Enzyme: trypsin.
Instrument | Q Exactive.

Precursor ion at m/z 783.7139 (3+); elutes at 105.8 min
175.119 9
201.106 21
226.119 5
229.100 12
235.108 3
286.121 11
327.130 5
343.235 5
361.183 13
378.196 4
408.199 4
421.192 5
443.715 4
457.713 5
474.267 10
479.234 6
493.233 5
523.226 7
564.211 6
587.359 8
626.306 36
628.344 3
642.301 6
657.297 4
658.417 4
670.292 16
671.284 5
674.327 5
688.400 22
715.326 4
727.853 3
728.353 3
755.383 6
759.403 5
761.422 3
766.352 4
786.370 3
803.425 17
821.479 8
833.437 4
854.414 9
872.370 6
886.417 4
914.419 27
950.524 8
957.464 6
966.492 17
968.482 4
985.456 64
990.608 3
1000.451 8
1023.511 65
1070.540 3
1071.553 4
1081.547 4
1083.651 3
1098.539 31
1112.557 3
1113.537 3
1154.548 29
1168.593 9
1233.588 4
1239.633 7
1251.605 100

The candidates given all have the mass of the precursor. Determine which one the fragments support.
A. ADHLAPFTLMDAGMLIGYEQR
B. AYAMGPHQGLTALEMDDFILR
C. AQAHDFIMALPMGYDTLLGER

The answer is C, AQAHDFIMALPMGYDTLLGER.

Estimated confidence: 0.99
Assigned peaks: 175.119 y1, 201.106 internal PM-CO, 229.100 internal PM, 286.121 internal PMG, 361.183 y3, 408.199 b4, 457.713 b8++, 474.267 y4, 493.233 b9++, 523.226 b5, 564.211 internal PMGYD, 626.306 y11++, 642.301 a6, 670.292 b6, 688.400 y6, 766.352 b7-NH3, 803.425 y7, 914.419 b8, 957.464 a9, 966.492 y8, 985.456 b9, 1023.511 y9, 1070.540 a10, 1098.539 b10, 1154.548 y10, 1233.588 y11-H2O, 1251.605 y11